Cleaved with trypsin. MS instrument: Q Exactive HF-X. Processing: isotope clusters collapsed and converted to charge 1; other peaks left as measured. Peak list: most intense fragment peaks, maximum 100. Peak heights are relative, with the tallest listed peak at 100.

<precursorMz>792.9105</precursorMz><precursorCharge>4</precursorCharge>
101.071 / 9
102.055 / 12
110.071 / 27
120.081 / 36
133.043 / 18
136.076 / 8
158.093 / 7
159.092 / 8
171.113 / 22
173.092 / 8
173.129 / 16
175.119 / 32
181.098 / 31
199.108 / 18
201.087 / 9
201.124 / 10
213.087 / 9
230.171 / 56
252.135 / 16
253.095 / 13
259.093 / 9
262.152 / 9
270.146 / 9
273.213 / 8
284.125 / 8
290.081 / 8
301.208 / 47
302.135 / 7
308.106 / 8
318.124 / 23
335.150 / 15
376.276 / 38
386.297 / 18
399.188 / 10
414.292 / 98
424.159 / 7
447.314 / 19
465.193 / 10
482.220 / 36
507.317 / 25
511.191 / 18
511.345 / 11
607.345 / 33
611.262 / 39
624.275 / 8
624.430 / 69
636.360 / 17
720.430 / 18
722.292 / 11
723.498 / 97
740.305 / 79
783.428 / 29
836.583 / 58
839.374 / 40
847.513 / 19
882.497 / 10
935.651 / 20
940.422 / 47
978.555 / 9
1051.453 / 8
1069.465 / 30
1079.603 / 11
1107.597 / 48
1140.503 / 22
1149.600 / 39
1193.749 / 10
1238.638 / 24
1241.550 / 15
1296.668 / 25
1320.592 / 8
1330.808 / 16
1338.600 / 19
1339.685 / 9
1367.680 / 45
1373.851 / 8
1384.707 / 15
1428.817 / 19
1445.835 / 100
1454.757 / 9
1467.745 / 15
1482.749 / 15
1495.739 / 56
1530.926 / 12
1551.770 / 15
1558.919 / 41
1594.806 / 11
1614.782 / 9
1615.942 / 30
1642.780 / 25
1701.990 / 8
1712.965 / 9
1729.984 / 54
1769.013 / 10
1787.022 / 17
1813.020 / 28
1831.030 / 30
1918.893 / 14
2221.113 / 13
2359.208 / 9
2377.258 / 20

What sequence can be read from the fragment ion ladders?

The neutral mass is 3167.613 Da for the 4+ precursor at m/z 792.9105.

Series: y; read from: C-terminus; start: water plus a proton (19.018):
y1 175.119: +156.101 = R
y2 335.150: +160.031 = C(+57.02)
y3 482.220: +147.070 = F
y4 611.262: +129.042 = E
y5 740.305: +129.043 = E
y6 839.374: +99.069 = V
y7 940.422: +101.048 = T
y8 1069.465: +129.043 = E
y9 1140.503: +71.038 = A
y10 1241.550: +101.047 = T
y11 1338.600: +97.050 = P
Mass difference, last y ion to MH+: 1830.02 = residues left unassigned

For the b series, read from the N-terminus and start from a proton (1.007):
b1 301.208: +300.201 = A with the terminal +229.16
b2 414.292: +113.084 = L/I
b3 511.345: +97.053 = P
b4 624.430: +113.085 = L/I
b5 723.498: +99.068 = V
b6 836.583: +113.085 = L/I
b7 935.651: +99.068 = V
b(n) 1193.749: +258.098 = maybe E + E
b(n) 1330.808: +137.059 = H
b(n) 1445.835: +115.027 = D
b(n) 1558.919: +113.084 = L/I
b(n) 1615.942: +57.023 = G
b(n) 1729.984: +114.042 = N
b(n) 1831.030: +101.046 = T

So far the sequence reads (tmt)-ALPLVLV[gap 258.098]HDLGNTPTAETVEEFC(cam)R, with masses in place of the unread parts. L stands for leucine or isoleucine, which have the same mass.

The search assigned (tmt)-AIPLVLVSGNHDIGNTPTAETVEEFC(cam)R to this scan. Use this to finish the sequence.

The gap of 258.098 is SGN, calculated 258.096.
Calculated mass 3167.612 Da; observed 3167.613 Da.

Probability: 0.99
Identified fragments:
ion	m/z
Imm-E	102.055
Imm-H	110.071
Imm-F	120.081
Imm-C(cam)	133.043
y1-NH3	158.093
int IG	171.113
int TA	173.092
int TV-CO	173.129
y1	175.119
int TP-H2O	181.098
int TP	199.108
int AE	201.087
int TV	201.124
tag ion	230.171
int PTA-H2O	252.135
int HD	253.095
int EE	259.093
int PTA	270.146
a1	273.213
int TAE-H2O	284.125
b1	301.208
int TAE	302.135
int FC(cam)	308.106
y2-NH3	318.124
y2	335.150
a2	386.297
int PTAE	399.188
b2	414.292
int GNHD	424.159
y3-NH3	465.193
y3	482.220
b3	511.345
y4	611.262
b4	624.430
y5-H2O	722.292
b5	723.498
y5	740.305
b6	836.583
y6	839.374
b7	935.651
y7	940.422
y8-H2O	1051.453
y8	1069.465
y9	1140.503
b10	1193.749
y10	1241.550
y11-H2O	1320.592
b11	1330.808
y11	1338.600
b12-NH3	1428.817
b12	1445.835
a13	1530.926
b13	1558.919
b14	1615.942
a15	1701.990
b15-NH3	1712.965
b15	1729.984
b16-H2O	1813.020
b16	1831.030